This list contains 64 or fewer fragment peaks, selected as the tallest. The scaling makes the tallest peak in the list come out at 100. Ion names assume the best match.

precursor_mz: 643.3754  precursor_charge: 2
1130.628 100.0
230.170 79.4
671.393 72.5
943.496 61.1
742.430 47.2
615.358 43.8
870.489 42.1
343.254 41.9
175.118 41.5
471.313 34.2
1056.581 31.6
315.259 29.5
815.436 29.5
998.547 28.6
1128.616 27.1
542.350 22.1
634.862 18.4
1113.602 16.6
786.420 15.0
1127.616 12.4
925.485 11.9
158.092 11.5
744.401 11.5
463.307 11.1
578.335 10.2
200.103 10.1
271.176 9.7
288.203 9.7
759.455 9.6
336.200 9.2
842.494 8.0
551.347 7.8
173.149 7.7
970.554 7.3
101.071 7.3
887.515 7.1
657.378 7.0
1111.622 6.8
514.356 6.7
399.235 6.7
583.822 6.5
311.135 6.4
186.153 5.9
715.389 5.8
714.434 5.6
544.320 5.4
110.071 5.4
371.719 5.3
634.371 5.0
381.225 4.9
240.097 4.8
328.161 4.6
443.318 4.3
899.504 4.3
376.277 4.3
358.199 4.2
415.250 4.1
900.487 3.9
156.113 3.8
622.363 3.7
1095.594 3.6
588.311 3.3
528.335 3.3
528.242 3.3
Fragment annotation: imm. Q at 101.07 | y1-NH3 at 158.09 | y1 at 175.12 | internal QA at 200.10 | intact tag at 230.17 | y2-NH3 at 271.18 | y2 at 288.20 | a1 at 315.26 | internal AQQ at 328.16 | b1 at 343.25 | y3-NH3 at 399.24 | a2 at 443.32 | b2 at 471.31 | a3 at 514.36 | b3 at 542.35 | y4 at 544.32 | y5 at 615.36 | precursor-H2O²⁺ at 634.37 | precursor-NH3²⁺ at 634.86 | b4 at 671.39 | a5 at 714.43 | b5 at 742.43 | y6 at 744.40 | y7 at 815.44 | a6 at 842.49 | b6 at 870.49 | y8-H2O at 925.49 | y8 at 943.50 | a7 at 970.55 | b7 at 998.55 | b8 at 1111.62
Leading candidate: [TMT6plex]-LQAEAQQLR, probability 99%
Mods: a TMT 6/10/11-plex tag on the N-terminus; Formula: C52[13C]4H97N16[15N]O17; Theoretical neutral mass: 1284.7353 Da; Precursor mass error: +0.7 ppm; Matched intensity: 67%; Bonds covered: 8 of 8; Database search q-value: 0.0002; Neutral mass: 1284.736 Da

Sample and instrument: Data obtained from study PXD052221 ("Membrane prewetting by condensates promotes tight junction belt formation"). This sample is of Canis lupus familiaris origin. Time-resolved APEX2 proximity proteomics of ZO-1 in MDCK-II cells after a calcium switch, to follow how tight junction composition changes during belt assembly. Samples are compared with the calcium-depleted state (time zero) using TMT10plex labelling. Experimental condition: strain: MDCK-II. Digestion enzyme: trypsin. Spectra were acquired on Orbitrap Fusion Lumos.